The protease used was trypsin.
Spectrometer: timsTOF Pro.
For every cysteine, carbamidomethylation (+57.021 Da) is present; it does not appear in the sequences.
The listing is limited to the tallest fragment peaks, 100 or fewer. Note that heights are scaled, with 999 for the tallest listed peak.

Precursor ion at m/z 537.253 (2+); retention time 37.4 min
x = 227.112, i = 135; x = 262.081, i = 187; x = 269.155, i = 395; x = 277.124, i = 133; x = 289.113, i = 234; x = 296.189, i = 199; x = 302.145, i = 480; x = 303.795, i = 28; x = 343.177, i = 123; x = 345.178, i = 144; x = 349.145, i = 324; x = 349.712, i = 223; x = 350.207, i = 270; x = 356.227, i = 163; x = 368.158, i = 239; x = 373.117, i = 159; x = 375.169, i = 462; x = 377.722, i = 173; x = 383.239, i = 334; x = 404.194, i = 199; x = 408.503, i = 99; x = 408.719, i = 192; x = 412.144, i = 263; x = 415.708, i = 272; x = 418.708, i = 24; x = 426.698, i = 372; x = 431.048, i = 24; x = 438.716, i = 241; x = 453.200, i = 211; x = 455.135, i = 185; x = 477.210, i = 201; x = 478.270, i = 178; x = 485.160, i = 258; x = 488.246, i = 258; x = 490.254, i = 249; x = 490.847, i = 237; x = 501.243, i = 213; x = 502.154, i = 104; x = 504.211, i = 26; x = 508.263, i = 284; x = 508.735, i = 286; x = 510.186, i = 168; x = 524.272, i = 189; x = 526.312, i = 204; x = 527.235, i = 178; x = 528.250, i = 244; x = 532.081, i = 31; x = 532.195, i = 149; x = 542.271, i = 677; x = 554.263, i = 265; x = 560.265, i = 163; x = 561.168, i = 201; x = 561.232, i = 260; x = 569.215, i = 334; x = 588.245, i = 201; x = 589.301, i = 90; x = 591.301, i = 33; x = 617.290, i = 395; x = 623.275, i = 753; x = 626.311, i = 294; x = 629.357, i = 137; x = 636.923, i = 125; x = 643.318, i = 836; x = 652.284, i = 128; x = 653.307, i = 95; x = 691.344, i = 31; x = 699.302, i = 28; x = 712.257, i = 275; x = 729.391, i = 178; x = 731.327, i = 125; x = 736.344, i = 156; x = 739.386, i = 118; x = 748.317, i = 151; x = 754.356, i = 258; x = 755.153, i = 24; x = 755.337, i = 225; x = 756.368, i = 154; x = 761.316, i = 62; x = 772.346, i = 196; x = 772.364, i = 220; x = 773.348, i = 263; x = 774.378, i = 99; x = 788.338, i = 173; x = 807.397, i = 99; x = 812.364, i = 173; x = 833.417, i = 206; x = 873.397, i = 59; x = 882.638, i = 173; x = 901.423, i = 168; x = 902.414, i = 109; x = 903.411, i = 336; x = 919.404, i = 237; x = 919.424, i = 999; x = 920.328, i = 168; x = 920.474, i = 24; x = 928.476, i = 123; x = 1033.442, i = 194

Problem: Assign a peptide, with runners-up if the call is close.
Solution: GPFETCLLH
P(correct): 98%

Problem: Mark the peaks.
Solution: 269.16 = y2; 302.15 = b3; 508.74 = y8^2; 528.25 = prec-18^2; 542.27 = y4; 643.32 = y5; 754.36 = y6-18; 772.36 = y6; 901.42 = y7-18; 919.42 = y7